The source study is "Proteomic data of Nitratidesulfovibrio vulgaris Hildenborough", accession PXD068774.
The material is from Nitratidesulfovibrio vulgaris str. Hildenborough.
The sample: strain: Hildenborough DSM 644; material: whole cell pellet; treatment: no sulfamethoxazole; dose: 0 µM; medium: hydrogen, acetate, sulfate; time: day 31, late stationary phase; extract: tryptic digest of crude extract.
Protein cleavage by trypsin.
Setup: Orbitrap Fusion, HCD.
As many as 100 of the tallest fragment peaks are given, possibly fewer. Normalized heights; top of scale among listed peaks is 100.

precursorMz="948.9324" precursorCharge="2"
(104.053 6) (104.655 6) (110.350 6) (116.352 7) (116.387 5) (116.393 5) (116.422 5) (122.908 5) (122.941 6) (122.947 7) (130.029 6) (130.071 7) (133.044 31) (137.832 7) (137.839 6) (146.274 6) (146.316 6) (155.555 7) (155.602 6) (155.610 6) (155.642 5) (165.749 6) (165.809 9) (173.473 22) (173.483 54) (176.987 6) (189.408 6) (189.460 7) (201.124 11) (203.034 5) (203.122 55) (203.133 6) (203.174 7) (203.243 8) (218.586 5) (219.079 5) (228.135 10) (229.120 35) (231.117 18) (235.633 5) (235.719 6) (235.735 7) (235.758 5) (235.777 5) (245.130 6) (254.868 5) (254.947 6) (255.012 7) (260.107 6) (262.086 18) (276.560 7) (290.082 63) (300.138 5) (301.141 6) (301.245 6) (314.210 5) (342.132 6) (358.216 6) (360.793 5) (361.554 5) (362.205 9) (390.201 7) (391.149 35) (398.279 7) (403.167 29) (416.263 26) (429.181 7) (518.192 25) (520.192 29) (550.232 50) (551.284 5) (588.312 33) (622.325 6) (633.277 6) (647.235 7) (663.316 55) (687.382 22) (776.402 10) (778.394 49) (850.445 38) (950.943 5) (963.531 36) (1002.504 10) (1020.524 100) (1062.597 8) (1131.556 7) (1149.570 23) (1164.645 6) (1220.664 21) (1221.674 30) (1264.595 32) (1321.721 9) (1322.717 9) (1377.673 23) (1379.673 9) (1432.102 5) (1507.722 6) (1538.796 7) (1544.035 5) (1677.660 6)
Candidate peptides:
  MVC[+57.0215]ELDEPFILC[+57.0215]NEK: 0.99
Chemical formula: C81H129N19O27S3; Calculated monoisotopic mass: 1895.8467 Da; Precursor error: +1.8 ppm; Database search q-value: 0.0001; Source protein: Chaperonin GroEL (groEL, Q72AL6); Organism: Nitratidesulfovibrio vulgaris; Precursor neutral mass: 1895.850 Da; Order taken from the database: M1-V2, P8-F9, N13-K15
Fragment assignments:
mz,ion
390.201,y(3)
550.232,y(4)
663.316,y(5)
776.402,y(6)
1020.524,y(8)
1149.570,y(9)
1264.595,y(10)
1377.673,y(11)
231.117,b(2)
391.149,b(3)
520.192,b(4)
633.277,b(5)
1002.504,y(8)-18
1131.556,y(9)-18
203.122,a(2)
342.132,internal DEP
358.216,internal PFI
403.167,internal C[+57.0215]EL
518.192,internal C[+57.0215]ELD
104.053,immonium M
133.044,immonium C(cam)
Probable co-eluting peptide: VEMSETGTVLYVGDGIAR, 2+, precursor 948.97. Ions: b(2) 229.120, y(4) 416.263, y(6) 588.312, y(7) 687.382, y(8) 850.445, y(9) 963.531, y(10) 1062.597, y(12) 1220.664, y(13) 1321.721